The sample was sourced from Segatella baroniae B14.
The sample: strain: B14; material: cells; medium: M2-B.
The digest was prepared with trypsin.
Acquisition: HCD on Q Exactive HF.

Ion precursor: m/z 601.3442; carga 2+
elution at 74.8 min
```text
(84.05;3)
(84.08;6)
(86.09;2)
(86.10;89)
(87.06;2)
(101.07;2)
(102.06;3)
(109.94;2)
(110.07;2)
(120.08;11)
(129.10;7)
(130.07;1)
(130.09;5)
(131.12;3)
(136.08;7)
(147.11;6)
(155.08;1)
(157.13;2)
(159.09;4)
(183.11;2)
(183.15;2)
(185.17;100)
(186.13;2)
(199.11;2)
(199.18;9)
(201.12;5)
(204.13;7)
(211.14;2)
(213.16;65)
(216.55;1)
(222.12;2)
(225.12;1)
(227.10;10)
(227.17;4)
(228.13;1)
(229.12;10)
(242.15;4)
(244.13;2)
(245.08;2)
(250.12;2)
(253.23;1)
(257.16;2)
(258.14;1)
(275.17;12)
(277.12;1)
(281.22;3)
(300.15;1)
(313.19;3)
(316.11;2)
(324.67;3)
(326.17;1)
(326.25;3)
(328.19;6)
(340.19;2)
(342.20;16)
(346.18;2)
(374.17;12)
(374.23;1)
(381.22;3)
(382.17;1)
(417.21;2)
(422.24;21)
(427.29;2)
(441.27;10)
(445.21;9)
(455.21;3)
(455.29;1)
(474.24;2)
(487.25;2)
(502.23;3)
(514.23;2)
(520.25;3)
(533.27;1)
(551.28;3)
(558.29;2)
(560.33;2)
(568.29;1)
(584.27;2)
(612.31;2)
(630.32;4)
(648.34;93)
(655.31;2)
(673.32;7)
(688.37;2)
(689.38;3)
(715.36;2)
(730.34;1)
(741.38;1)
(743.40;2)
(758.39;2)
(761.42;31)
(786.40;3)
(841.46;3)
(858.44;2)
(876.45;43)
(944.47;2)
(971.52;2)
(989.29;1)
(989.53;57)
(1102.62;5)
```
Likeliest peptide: VLLDLPEFAGK
Confidence: 99%
Mods: none | Chemical formula: C57H92N12O16 | Calculated mass: 1200.6754 Da | Precursor mass error: -1.3 ppm | Explained intensity: 86% | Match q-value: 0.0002 | Source protein: Alpha-glucosidase (PBR_1636, D8DVM9) | Taxon: Segatella baroniae | Precursor neutral mass: 1200.674 Da | Stretches of unproven order: none
Interpreted peaks:
imm E-H2O	84.05
imm K-NH3	84.08
imm L/I	86.10
imm E	102.06
imm F	120.08
y1-H2O	129.10
y1-NH3	130.09
y1	147.11
int. LP-CO	183.15
a2	185.17
y2-H2O	186.13
int. PE-CO	199.11
int. LL-CO	199.18
int. LD-CO	201.12
y2	204.13
int. LP	211.14
b2	213.16
int. PE	227.10
int. LL	227.17
int. LD	229.12
y3-H2O	257.16
y3-NH3	258.14
y3	275.17
int. EF	277.12
y6²⁺	324.67
int. DLP	326.17
b3	326.25
int. LPE	340.19
int. LLD	342.20
int. PEF	374.17
y7²⁺	381.22
y4	422.24
b4	441.27
int. PEFA	445.21
int. DLPE	455.21
int. LLDL	455.29
int. LPEF	487.25
int. PEFAG	502.23
y5-H2O	533.27
y5	551.28
y6-H2O	630.32
y6	648.34
y7-H2O	743.40
y7	761.42
y8-H2O	858.44
y8	876.45
y9-H2O	971.52
y9	989.53
y10	1102.62